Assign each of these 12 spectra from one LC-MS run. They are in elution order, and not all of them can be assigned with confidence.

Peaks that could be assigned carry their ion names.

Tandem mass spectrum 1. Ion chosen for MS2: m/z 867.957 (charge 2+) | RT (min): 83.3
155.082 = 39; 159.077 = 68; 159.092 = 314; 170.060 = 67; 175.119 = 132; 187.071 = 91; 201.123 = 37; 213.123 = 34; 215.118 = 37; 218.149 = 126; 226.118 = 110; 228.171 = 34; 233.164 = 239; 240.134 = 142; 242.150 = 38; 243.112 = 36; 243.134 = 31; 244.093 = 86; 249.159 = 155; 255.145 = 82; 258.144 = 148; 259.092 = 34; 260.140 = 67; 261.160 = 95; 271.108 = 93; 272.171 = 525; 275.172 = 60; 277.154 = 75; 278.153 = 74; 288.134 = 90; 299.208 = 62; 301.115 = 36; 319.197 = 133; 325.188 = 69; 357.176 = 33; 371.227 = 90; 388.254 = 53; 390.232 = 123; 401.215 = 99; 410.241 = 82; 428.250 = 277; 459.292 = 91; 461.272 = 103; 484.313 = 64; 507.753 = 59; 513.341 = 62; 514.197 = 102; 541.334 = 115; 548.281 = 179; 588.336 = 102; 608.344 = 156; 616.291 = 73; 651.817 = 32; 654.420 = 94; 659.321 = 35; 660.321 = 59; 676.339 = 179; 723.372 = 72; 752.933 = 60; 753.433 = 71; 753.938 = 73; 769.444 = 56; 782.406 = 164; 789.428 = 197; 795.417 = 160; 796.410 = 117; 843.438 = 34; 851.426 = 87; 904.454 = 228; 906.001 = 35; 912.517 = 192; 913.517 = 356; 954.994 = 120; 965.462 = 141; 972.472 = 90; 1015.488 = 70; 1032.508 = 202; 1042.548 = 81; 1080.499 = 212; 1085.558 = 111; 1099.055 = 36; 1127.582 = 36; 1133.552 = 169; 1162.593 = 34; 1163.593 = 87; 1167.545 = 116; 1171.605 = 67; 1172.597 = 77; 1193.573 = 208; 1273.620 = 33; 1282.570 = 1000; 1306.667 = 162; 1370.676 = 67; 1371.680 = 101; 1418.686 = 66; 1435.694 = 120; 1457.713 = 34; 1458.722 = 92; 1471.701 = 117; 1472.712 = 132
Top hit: unknown
Part of the spectrum fits: AVKELLDNGADFAATAK, charge 2, m/z 867.45; its peaks: y2 218.149, b3 299.208, y3 319.197, y4 390.232, b4 428.250, y5 461.272, b5 541.334, y6 608.344, b6 654.420, y7 723.372, b7 769.444, y9 851.426, y11 1080.499, y12 1193.573, y13 1306.667

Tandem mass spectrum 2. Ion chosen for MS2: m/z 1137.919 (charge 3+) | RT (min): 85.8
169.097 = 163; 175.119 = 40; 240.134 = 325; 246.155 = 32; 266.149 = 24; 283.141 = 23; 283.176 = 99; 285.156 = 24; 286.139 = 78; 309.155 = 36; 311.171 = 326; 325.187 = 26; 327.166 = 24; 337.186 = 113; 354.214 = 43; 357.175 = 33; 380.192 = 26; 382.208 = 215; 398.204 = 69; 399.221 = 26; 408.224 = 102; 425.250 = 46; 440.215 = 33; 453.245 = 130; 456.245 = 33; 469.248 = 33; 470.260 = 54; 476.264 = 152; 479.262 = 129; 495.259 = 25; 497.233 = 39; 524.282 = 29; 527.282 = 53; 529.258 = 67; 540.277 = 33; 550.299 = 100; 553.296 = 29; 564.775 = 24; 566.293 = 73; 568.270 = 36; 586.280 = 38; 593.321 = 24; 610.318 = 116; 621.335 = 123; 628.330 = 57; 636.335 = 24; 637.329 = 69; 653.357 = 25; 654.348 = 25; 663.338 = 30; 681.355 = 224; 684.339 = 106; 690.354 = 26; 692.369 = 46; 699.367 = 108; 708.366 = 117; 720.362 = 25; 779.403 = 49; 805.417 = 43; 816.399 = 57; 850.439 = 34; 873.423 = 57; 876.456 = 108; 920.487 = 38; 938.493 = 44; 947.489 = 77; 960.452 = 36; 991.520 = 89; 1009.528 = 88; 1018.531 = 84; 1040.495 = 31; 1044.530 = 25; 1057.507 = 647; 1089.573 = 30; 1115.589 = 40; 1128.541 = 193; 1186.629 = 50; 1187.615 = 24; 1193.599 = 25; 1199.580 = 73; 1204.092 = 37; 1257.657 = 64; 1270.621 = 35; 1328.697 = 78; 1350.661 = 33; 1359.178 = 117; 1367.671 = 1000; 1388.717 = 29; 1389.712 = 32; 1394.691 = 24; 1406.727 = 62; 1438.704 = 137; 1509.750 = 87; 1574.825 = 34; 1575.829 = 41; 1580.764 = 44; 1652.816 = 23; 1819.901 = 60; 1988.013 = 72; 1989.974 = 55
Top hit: no confident match

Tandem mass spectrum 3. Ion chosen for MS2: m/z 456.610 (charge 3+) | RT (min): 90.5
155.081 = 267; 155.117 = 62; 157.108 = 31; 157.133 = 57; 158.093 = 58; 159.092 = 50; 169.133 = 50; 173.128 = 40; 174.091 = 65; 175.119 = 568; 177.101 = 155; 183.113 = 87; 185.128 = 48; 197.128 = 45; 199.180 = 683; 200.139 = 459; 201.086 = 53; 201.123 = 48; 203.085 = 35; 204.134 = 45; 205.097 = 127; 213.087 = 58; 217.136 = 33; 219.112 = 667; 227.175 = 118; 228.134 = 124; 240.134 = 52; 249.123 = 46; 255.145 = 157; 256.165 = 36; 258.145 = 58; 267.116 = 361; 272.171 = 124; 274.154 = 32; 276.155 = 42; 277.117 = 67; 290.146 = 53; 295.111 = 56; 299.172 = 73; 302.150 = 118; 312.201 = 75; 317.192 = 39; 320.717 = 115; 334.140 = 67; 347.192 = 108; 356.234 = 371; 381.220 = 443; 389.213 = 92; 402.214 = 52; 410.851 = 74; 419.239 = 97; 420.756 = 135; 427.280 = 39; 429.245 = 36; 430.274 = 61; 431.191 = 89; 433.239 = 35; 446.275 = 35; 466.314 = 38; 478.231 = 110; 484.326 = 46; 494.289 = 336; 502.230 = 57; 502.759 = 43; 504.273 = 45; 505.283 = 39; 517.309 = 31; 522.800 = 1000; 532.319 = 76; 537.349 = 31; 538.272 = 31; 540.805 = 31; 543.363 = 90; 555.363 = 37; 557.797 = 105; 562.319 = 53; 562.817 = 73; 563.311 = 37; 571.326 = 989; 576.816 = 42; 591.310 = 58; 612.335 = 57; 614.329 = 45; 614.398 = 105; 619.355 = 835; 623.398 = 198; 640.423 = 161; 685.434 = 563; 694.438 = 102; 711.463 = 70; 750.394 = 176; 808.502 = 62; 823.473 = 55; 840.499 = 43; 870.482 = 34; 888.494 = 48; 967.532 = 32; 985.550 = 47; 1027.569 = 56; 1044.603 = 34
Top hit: not identified

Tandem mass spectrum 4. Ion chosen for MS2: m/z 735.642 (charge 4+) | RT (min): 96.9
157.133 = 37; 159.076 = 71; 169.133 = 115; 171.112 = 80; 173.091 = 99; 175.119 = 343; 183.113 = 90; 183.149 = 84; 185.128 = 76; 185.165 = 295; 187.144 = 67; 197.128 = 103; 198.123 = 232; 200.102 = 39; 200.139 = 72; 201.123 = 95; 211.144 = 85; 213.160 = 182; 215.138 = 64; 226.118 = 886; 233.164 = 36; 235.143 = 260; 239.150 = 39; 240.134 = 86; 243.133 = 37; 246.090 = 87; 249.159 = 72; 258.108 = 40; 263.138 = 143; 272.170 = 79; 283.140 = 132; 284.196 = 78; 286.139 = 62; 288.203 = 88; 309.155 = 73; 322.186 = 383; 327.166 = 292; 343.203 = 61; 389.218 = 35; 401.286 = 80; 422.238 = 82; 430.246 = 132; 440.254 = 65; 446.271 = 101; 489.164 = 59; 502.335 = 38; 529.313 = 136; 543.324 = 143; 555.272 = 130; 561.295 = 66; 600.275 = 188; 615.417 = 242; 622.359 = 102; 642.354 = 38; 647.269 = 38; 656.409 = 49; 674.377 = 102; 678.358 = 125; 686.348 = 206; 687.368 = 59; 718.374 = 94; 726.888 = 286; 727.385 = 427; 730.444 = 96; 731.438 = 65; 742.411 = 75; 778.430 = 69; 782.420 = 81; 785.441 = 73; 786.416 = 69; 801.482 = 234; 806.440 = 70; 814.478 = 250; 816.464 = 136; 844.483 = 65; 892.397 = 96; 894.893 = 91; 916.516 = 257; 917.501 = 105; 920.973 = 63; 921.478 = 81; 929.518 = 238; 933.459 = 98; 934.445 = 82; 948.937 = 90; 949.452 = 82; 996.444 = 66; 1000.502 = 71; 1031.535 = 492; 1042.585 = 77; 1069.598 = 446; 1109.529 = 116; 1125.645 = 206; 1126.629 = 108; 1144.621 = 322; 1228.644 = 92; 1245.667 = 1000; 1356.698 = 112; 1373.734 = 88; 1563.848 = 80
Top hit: no peptide assigned
Part of the spectrum fits: PQTLDDADLTILR, charge 2, m/z 735.89; its peaks: y1 175.119, b2 226.118, y2 288.203, b3 327.166, y3 401.286, b4 440.254, y4 502.335, y5 615.417, y6 730.444, y7 801.482, y8 916.516, y9 1031.535, y10 1144.621, y11 1245.667, y12 1373.734

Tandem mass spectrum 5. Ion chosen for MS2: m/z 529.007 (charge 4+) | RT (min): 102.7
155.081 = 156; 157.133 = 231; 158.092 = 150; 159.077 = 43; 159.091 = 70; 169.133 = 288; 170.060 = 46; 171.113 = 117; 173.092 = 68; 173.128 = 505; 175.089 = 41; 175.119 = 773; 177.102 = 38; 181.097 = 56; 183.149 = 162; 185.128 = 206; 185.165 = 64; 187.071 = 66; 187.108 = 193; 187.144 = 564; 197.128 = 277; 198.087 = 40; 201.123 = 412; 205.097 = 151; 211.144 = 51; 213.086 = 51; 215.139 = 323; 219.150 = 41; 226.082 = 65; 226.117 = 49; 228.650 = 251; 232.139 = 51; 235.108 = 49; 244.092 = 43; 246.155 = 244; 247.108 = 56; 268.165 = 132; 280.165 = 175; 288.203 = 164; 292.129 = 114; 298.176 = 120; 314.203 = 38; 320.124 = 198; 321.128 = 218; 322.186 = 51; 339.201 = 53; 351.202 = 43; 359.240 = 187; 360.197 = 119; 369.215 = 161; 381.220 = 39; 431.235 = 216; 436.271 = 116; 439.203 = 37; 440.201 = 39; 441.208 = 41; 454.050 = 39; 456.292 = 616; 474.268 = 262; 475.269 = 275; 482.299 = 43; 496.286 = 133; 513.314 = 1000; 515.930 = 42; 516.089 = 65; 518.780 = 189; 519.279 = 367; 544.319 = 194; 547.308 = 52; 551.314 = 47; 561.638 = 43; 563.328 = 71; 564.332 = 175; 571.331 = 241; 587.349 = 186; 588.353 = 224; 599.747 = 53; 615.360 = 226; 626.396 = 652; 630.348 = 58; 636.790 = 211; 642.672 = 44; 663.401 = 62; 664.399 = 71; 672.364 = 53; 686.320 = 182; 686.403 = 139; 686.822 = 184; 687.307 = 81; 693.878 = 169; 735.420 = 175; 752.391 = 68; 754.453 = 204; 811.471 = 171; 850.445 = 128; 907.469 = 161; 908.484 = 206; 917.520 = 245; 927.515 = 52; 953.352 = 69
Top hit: none found

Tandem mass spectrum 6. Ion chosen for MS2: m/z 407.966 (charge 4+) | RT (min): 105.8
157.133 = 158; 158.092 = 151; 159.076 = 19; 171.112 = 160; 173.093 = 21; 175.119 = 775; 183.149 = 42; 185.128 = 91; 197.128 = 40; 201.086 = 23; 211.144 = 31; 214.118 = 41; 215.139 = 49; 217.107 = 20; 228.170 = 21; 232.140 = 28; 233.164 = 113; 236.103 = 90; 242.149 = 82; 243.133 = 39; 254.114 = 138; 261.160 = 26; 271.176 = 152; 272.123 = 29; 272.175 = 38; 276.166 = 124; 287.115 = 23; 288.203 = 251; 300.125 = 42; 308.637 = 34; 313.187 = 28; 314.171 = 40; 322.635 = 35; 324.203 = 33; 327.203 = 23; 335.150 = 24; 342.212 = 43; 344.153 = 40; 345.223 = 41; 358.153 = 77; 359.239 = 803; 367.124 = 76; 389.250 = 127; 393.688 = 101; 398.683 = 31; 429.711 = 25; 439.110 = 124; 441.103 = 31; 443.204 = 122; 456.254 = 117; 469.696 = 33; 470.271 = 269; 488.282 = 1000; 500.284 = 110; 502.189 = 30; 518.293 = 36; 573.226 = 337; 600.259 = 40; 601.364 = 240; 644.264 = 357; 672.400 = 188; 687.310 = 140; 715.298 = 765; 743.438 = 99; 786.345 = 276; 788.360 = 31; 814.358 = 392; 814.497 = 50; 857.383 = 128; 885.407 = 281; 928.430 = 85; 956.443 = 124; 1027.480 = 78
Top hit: unassigned
Part of the spectrum fits: ADRDDAAVAAALEALR, charge 4, m/z 407.71; its peaks: y1 175.119, y2 288.203, y3 359.239, y4 488.282, b5 573.226, y5 601.364, b6 644.264, y6 672.400, b7 715.298, y7 743.438, b9 885.407, b10 956.443, b11 1027.480

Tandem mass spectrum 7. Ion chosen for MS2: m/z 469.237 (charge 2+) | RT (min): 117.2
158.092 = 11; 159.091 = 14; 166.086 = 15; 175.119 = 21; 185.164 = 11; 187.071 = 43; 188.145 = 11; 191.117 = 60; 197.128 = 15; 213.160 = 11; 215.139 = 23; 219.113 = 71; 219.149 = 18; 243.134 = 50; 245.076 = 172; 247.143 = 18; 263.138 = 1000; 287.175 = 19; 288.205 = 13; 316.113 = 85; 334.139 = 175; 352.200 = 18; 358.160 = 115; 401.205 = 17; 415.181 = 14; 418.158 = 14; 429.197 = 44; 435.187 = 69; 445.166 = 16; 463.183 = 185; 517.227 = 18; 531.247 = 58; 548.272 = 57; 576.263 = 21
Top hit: unknown

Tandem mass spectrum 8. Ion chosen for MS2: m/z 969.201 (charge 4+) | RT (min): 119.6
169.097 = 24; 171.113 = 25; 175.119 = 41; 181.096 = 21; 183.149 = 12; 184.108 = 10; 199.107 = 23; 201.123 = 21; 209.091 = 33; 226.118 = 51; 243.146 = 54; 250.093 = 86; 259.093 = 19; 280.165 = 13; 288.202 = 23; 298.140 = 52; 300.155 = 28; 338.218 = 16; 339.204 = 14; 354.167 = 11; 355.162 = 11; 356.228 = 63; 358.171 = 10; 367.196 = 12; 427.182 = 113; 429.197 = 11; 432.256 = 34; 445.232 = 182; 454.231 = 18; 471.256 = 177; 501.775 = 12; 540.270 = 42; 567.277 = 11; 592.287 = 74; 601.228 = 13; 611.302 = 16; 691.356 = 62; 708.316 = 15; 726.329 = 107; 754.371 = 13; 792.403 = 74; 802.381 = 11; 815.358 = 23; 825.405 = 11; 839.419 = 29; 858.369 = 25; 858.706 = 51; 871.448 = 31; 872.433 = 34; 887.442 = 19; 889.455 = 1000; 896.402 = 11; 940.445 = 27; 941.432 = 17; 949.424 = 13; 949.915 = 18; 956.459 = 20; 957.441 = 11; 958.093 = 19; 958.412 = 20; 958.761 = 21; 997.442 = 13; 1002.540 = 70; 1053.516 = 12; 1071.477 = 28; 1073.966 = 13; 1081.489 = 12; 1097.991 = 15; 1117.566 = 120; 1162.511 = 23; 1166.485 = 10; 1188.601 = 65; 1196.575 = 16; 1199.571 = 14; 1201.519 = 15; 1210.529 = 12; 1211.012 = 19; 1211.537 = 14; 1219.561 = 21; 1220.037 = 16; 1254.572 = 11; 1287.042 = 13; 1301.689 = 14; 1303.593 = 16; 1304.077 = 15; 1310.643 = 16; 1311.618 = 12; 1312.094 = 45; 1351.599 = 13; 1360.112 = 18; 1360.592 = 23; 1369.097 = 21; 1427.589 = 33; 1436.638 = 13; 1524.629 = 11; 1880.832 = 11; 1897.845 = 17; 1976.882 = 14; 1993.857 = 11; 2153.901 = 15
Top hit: unknown

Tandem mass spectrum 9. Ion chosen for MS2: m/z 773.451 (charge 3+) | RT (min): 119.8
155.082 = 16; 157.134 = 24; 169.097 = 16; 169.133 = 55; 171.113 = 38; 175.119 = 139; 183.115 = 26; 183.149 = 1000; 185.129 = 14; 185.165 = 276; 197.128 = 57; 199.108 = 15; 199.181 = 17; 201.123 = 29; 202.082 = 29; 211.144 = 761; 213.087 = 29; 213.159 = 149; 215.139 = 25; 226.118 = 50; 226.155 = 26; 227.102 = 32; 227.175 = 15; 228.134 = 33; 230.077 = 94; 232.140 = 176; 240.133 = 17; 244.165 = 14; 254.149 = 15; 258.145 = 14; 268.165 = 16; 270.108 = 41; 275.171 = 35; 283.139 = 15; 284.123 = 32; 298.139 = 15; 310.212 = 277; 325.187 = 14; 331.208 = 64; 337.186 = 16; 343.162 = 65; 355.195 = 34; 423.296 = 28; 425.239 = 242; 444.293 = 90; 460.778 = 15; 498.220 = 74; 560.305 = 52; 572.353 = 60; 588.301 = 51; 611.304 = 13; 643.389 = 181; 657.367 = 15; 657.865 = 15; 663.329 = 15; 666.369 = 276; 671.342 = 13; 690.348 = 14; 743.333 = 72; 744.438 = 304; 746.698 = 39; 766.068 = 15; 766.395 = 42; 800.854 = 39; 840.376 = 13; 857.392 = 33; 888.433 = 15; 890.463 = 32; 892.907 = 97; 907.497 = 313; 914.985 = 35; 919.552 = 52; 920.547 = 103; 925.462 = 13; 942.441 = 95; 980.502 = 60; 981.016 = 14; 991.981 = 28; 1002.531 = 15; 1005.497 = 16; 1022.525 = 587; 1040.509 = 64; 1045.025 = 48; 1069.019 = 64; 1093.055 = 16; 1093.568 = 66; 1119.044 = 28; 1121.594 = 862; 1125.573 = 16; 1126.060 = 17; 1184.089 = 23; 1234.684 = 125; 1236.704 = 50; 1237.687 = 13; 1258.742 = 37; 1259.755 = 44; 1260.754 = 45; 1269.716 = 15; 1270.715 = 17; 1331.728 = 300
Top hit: no peptide assigned
Part of the spectrum fits: IVPIVDYTAQLVGR, charge 2, m/z 772.45; its peaks: y1 175.119, b2 213.159, y2 232.140, b3 310.212, y3 331.208, b4 423.296, y4 444.293, y5 572.353, y6 643.389, y7 744.438, y8 907.497, y9 1022.525, y10 1121.594, y11 1234.684, y12 1331.728

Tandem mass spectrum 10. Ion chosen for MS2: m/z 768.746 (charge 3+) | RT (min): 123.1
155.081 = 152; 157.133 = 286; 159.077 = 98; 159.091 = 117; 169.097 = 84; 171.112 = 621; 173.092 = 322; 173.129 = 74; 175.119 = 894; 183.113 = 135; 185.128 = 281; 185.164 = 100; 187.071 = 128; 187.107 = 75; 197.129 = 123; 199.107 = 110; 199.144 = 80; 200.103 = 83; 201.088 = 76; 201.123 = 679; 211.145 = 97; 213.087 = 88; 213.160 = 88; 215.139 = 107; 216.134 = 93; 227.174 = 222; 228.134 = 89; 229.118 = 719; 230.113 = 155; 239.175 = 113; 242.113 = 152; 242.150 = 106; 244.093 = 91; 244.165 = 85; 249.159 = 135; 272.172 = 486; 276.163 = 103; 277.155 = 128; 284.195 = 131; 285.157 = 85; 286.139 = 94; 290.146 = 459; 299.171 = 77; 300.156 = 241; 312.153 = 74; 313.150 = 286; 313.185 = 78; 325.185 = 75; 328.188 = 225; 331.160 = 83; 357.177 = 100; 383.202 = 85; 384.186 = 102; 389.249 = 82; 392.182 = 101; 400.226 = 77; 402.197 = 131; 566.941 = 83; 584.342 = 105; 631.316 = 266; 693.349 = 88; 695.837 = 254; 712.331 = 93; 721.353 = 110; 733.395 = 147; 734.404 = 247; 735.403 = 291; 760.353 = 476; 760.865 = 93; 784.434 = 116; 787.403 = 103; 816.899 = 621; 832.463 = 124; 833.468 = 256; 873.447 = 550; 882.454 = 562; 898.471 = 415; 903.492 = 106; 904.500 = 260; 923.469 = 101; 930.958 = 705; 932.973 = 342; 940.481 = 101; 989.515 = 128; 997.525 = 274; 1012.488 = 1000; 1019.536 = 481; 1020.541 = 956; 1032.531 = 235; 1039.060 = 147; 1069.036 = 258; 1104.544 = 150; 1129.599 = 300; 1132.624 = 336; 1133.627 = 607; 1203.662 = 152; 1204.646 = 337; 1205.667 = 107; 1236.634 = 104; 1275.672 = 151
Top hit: no peptide assigned

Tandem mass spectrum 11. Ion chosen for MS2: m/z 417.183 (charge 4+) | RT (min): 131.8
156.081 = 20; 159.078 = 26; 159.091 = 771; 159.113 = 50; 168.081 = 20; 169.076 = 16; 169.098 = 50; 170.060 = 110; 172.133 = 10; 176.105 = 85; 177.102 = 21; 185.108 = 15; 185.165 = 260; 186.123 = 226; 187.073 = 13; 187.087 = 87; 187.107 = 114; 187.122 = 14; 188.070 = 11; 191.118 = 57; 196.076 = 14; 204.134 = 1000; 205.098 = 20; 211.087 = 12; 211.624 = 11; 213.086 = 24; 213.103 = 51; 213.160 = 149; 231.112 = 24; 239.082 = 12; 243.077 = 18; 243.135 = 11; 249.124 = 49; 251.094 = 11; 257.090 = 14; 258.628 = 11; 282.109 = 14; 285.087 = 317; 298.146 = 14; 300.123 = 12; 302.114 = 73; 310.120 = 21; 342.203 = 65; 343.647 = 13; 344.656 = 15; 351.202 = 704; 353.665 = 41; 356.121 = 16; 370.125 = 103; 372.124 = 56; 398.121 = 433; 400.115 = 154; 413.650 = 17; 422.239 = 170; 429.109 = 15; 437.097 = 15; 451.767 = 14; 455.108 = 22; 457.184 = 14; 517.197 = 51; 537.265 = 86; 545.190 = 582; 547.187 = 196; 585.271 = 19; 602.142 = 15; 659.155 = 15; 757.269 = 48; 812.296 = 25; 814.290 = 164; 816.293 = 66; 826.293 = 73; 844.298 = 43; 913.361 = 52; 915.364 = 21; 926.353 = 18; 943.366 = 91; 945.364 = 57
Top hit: unassigned

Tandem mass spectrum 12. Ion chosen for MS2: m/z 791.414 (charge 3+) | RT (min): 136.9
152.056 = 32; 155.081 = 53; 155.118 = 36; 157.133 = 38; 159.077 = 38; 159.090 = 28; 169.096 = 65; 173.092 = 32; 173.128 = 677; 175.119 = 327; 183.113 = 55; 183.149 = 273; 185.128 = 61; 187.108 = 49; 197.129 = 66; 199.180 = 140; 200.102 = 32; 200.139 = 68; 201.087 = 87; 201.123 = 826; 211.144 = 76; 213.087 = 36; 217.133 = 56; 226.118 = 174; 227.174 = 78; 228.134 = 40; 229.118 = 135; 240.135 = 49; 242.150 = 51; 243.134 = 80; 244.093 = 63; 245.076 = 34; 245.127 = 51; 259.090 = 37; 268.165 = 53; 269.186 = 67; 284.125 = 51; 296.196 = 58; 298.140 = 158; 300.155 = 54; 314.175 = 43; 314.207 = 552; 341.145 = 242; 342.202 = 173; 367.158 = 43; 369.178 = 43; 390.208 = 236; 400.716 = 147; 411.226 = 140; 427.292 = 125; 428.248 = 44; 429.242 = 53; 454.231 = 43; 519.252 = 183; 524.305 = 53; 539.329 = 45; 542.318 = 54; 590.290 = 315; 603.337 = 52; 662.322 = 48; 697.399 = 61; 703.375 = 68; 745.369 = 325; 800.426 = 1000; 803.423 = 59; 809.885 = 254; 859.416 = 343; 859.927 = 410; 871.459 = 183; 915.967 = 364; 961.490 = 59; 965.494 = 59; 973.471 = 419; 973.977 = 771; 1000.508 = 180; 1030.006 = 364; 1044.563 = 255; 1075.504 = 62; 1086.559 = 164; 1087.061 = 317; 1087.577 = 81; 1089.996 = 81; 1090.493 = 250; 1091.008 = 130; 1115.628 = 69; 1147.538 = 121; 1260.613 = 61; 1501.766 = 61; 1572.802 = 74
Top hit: not identified

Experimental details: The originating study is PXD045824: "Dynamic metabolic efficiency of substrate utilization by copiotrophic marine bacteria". Species in the dataset: Alteromonas macleodii and Ruegeria pomeroyi DSS-3. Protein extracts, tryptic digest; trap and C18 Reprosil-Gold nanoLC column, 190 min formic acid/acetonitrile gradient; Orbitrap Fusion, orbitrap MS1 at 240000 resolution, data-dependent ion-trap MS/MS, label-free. Conditions of this sample: strain: DSS-3; material: cells; medium: acetate. The digest was prepared with trypsin. What were the spectra measured on? Orbitrap Fusion.